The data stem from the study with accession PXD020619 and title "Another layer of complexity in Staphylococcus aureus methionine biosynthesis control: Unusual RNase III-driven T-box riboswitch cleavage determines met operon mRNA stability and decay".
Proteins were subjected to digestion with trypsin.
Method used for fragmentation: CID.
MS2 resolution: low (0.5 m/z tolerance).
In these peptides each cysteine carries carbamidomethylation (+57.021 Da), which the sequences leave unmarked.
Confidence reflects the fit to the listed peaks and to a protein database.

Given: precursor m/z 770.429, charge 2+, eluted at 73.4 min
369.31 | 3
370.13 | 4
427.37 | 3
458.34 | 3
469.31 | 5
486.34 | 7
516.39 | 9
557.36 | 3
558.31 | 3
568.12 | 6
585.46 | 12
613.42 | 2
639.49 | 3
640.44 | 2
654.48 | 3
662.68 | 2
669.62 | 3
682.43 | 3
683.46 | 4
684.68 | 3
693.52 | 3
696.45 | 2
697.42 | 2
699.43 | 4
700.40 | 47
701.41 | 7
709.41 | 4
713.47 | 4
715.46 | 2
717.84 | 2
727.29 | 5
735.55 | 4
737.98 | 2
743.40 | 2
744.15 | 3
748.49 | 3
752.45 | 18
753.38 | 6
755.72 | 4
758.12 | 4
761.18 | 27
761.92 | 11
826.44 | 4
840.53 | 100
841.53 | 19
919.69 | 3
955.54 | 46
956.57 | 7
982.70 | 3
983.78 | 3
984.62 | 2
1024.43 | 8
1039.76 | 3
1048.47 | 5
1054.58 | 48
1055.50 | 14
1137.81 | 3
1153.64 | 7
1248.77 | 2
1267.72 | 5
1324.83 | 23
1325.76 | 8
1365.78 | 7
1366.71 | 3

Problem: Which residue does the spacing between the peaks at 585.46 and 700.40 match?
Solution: The residue matching the gap of 114.94 is aspartate (D), residue mass 115.03.

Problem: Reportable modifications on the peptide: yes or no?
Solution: Negative.

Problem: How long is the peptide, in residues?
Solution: The peptide is 14 residues long.

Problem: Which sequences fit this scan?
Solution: SKGNVVDPNILIDR 0.99

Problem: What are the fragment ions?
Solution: 516.39: y4; 743.40: y6; 840.53: y7; 955.54: y8; 1054.58: y9; 1153.64: y10; 1267.72: y11; 1324.83: y12; 486.34: b5; 585.46: b6; 700.40: b7; 1024.43: b10; 1365.78: b13; 369.31: b4-H2O; 370.13: b4-NH3; 469.31: b5-NH3; 682.43: b7-H2O; 458.34: a5; 557.36: a6; 761.18: precursor-H2O++; 701.41: b7 isotope; 841.53: y7 isotope; 956.57: y8 isotope; 1055.50: y9 isotope; 1325.76: y12 isotope; 1366.71: b13 isotope

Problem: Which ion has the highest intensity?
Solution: At m/z 840.53 the ion is y7, which denotes the last 7 residues (PNILIDR), charge 1+.

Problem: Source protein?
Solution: Methionine--tRNA ligase (metG, P67578), residues 312 to 325.

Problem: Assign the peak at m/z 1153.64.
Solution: The peak at m/z 1153.64 is assigned to y10, which represents the last 10 residues (VVDPNILIDR), charge 1+.

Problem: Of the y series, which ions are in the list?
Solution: y4, y6, y7, y8, y9, y10, y11 and y12.